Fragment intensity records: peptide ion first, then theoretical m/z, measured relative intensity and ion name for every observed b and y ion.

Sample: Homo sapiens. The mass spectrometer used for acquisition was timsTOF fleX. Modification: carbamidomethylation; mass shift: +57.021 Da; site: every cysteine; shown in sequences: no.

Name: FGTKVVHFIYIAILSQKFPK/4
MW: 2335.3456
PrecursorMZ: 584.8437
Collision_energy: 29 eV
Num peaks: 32
244.17 33 y2
267.16 52 b5^2+
367.71 79 y6^2+
385.22 86 b7^2+
424.26 40 y7^2+
458.76 61 b8^2+
515.30 46 b9^2+
519.33 32 y4
533.31 44 b5
572.86 67 y10^2+
596.83 69 b10^2+
632.38 41 b6
647.39 16 y5
653.37 51 b11^2+
654.39 100 y11^2+
688.89 95 b12^2+
710.93 58 y12^2+
734.42 95 y6
745.43 43 b13^2+
769.44 74 b7
784.47 52 y13^2+
801.97 30 b14^2+
845.49 42 b15^2+
847.50 40 y7
853.00 6 y14^2+
902.53 45 y15^2+
909.52 73 b16^2+
916.50 16 b8
960.59 23 y8
1029.59 29 b9
1192.65 7 b10
1376.77 37 b12

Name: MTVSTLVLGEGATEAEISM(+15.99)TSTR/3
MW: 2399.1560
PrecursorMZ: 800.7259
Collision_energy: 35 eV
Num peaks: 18
419.20 51 b4
464.25 55 y4
570.76 61 y10^2+
611.28 72 y5
633.33 43 b6
698.31 50 y6
732.40 78 b7
778.35 74 y15^2+
811.40 72 y7
834.89 56 y16^2+
845.48 49 b8
884.43 100 y17^2+
902.50 66 b9
940.44 65 y8
1011.48 52 y9
1088.57 49 b11
1159.60 61 b12
1589.77 35 b16

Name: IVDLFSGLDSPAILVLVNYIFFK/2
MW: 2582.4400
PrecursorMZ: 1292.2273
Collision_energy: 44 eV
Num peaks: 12
554.33 69 y4
588.34 83 b5
717.40 88 y5
831.44 62 y6
845.48 67 b8
930.51 64 y7
960.50 83 b9
1043.59 39 y8
1047.54 99 b10
1255.74 100 y10
1328.71 80 b13
1623.95 38 y14

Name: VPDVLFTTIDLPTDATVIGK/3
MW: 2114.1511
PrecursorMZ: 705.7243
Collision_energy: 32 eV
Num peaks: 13
451.25 44 y9^2+
507.80 67 y10^2+
524.31 67 b5
671.38 45 b6
672.37 39 y13^2+
703.40 23 y7
804.45 47 y8
873.47 50 b8
901.50 100 y9
902.51 80 y17^2+
1014.58 34 y10
1101.58 38 b10
1214.67 19 b11

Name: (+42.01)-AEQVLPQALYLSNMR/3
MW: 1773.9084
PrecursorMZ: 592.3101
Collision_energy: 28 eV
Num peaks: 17
243.10 13 b2
371.16 31 b3
420.20 39 y3
470.22 29 b4
507.23 22 y4
548.28 31 y9^2+
583.31 14 b5
596.81 47 y10^2+
620.32 78 y5
653.35 83 y11^2+
783.38 100 y6
808.42 24 b7
879.46 11 b8
896.47 18 y7
967.50 20 y8
1192.61 16 y10
1305.70 25 y11

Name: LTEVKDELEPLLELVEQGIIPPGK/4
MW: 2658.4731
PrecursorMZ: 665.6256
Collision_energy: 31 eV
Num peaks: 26
344.18 54 b3
398.24 52 y4
405.25 100 y8^2+
408.21 58 b7^2+
464.75 98 b8^2+
511.32 87 y5
529.27 79 b9^2+
577.80 64 b10^2+
624.41 54 y6
634.34 97 b11^2+
681.43 86 y7
686.37 76 b6
690.88 91 b12^2+
755.41 83 b13^2+
801.98 83 y15^2+
809.49 60 y8
811.95 85 b14^2+
815.41 56 b7
928.50 38 b8
938.53 12 y9
1018.54 52 b18^2+
1037.60 30 y10
1057.54 69 b9
1075.09 89 b19^2+
1267.68 65 b11
1380.76 39 b12

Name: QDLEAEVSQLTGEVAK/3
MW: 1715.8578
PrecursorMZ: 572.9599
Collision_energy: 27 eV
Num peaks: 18
218.15 60 y2
244.09 39 b2
317.22 66 y3
359.21 65 y7^2+
423.24 34 y8^2+
446.26 27 y4
466.76 42 y9^2+
486.22 39 b4
503.28 37 y5
557.26 70 b5
604.33 33 y6
686.30 41 b6
717.41 100 y7
785.37 27 b7
845.47 19 y8
872.40 11 b8
932.50 39 y9
1000.46 26 b9

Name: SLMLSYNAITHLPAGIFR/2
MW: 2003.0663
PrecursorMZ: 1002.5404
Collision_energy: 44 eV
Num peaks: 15
332.16 99 b3
492.29 89 y4
563.33 69 y5
660.38 62 y6
695.34 62 b6
773.47 64 y7
809.39 43 b7
880.42 88 b8
910.53 83 y8
993.51 70 b9
1011.57 95 y9
1124.66 65 y10
1344.70 58 b12
1512.79 100 b14
1559.83 60 y14

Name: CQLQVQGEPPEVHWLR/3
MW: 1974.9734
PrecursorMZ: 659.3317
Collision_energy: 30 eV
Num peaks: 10
289.10 54 b2
402.18 32 b3
517.28 58 y8^2+
674.34 100 y11^2+
723.88 85 y12^2+
757.37 16 b6
839.45 26 y6
844.45 38 y14^2+
936.51 17 y7
943.43 62 b8

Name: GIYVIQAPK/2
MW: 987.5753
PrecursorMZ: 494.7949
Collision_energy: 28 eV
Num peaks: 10
244.17 43 y2
315.20 46 y3
334.18 70 b3
433.24 68 b4
443.26 34 y4
556.35 43 y5
655.41 100 y6
674.39 26 b6
745.42 16 b7
818.48 60 y7

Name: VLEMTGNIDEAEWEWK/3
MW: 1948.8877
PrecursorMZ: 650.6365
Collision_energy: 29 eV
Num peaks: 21
333.19 48 y2
342.20 35 b3
462.23 25 y3
473.24 42 b4
574.29 55 b5
603.28 45 y9^2+
631.31 33 b6
648.31 100 y4
739.33 33 y12^2+
745.35 96 b7
777.36 66 y5
804.85 26 y13^2+
848.39 79 y6
858.44 35 b8
869.37 51 y14^2+
973.47 42 b9
977.44 56 y7
1092.46 24 y8
1102.51 22 b10
1173.55 55 b11
1302.59 19 b12

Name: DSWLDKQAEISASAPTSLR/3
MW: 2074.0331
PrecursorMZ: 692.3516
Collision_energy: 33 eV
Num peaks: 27
287.17 25 y5^2+
389.15 32 b3
401.72 29 y8^2+
476.28 7 y4
501.78 42 y10^2+
502.23 17 b4
537.25 40 b9^2+
573.34 100 y5
617.26 9 b5
637.31 26 b11^2+
644.37 15 y6
672.83 33 b12^2+
716.34 23 b13^2+
731.40 39 y7
745.35 23 b6
787.41 17 y15^2+
800.39 12 b15^2+
802.44 32 y8
843.95 19 y16^2+
873.41 7 b7
889.47 17 y9
944.45 23 b8
980.51 6 y18^2+
1002.56 5 y10
1073.49 14 b9
1131.60 3 y11
1186.57 17 b10

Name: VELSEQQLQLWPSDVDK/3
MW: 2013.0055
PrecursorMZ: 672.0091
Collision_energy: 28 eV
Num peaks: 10
544.27 86 y9^2+
558.28 83 b5
600.82 76 y10^2+
660.32 62 y6
686.34 21 b6
793.40 100 y13^2+
814.39 10 b7
846.40 26 y7
959.48 73 y8
1087.54 32 y9

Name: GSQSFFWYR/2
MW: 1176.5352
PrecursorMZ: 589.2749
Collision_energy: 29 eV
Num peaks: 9
338.18 25 y2
507.22 46 b5
524.26 58 y3
671.33 100 y4
818.40 74 y5
840.37 56 b7
905.43 99 y6
1003.43 35 b8
1033.49 31 y7